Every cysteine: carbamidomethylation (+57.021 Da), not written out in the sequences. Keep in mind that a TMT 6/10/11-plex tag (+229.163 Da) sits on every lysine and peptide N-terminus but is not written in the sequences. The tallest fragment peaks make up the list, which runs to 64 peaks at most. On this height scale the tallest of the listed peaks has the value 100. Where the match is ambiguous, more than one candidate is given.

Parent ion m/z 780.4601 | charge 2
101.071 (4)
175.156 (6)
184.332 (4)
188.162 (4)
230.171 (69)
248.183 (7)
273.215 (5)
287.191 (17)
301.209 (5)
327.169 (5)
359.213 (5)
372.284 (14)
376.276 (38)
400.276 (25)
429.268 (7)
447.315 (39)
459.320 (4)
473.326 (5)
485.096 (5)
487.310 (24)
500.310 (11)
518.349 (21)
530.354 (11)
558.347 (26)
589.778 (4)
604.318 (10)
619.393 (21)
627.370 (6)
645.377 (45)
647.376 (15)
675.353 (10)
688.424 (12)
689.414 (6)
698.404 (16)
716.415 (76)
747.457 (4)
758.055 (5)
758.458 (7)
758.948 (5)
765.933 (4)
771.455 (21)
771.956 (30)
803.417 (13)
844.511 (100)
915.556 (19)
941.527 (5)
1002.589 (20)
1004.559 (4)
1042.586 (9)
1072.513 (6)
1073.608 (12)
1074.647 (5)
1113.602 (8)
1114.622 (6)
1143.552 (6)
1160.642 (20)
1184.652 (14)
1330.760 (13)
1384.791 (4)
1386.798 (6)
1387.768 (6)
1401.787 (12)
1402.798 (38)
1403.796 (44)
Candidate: GLSASAPQTAAK (0.99)
Theoretical neutral mass: 1558.9085 Da; Precursor mass error: -1.8 ppm; Share of listed intensity explained: 72%; Bonds covered: 11 of 11; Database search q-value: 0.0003; Species: Mus musculus; Measured neutral mass: 1558.906 Da
Annotation:
101.071 (4) imm(Q)
175.156 (6) unknown
184.332 (4) unknown
188.162 (4) unknown
230.171 (69) whole tag
248.183 (7) unknown
273.215 (5) unknown
287.191 (17) b1
301.209 (5) unknown
327.169 (5) PQT internal
359.213 (5) unknown
372.284 (14) a2
376.276 (38) y1
400.276 (25) b2
429.268 (7) unknown
447.315 (39) y2
459.320 (4) a3
473.326 (5) unknown
485.096 (5) unknown
487.310 (24) b3
500.310 (11) unknown
518.349 (21) y3
530.354 (11) a4
558.347 (26) b4
589.778 (4) unknown
604.318 (10) unknown
619.393 (21) y4
627.370 (6) b5-H2O
645.377 (45) b5
647.376 (15) unknown
675.353 (10) unknown
688.424 (12) a6
689.414 (6) unknown
698.404 (16) b6-H2O
716.415 (76) b6
747.457 (4) y5
758.055 (5) unknown
758.458 (7) unknown
758.948 (5) unknown
765.933 (4) unknown
771.455 (21) prec-H2O 2+
771.956 (30) prec-NH3 2+
803.417 (13) unknown
844.511 (100) y6
915.556 (19) y7
941.527 (5) b8
1002.589 (20) y8
1004.559 (4) unknown
1042.586 (9) b9
1072.513 (6) unknown
1073.608 (12) y9
1074.647 (5) unknown
1113.602 (8) b10
1114.622 (6) unknown
1143.552 (6) unknown
1160.642 (20) y10
1184.652 (14) b11
1330.760 (13) unknown
1384.791 (4) unknown
1386.798 (6) unknown
1387.768 (6) unknown
1401.787 (12) unknown
1402.798 (38) unknown
1403.796 (44) unknown

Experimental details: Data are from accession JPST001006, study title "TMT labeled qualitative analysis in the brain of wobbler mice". Sampled organism(s): Mus musculus. Sample details: material: brain; tmt mix: wobbler and wild type; fraction: 12. The digestion used trypsin. The mass spectrometer used for acquisition was Q Exactive.